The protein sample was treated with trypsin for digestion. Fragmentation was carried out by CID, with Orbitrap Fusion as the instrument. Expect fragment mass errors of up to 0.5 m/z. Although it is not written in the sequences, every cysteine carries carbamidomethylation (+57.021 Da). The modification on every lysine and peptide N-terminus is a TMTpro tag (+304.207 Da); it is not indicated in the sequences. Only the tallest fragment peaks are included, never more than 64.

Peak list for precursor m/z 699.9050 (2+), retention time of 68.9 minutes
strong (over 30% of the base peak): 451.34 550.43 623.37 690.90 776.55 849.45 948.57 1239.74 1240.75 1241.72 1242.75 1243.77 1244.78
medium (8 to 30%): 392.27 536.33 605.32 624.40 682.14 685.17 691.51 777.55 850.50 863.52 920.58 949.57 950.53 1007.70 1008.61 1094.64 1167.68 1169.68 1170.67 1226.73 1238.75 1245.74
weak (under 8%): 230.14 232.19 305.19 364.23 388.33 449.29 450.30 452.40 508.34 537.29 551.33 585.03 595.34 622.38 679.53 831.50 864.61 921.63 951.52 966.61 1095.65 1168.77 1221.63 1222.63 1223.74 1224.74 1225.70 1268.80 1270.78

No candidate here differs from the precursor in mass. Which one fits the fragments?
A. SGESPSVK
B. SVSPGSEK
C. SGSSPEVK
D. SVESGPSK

Chosen: C (SGSSPEVK). Tally of matched b and y ions: 8 for A, 4 for B, 14 for C and 4 for D.

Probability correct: 0.99
Annotated peaks: 451.34 y1 | 550.43 y2 | 679.53 y3 | 776.55 y4 | 863.52 y5 | 950.53 y6 | 1007.70 y7 | 392.27 b1 | 449.29 b2 | 536.33 b3 | 623.37 b4 | 849.45 b6 | 948.57 b7 | 605.32 b4-H2O | 831.50 b6-H2O | 364.23 a1 | 508.34 a3 | 595.34 a4 | 920.58 a7 | 690.90 parent-H2O 2+ | 452.40 y1 isotope | 537.29 b3 isotope | 551.33 y2 isotope | 624.40 b4 isotope | 777.55 y4 isotope | 850.50 b6 isotope | 864.61 y5 isotope | 949.57 b7 isotope | 951.52 y6 isotope | 1008.61 y7 isotope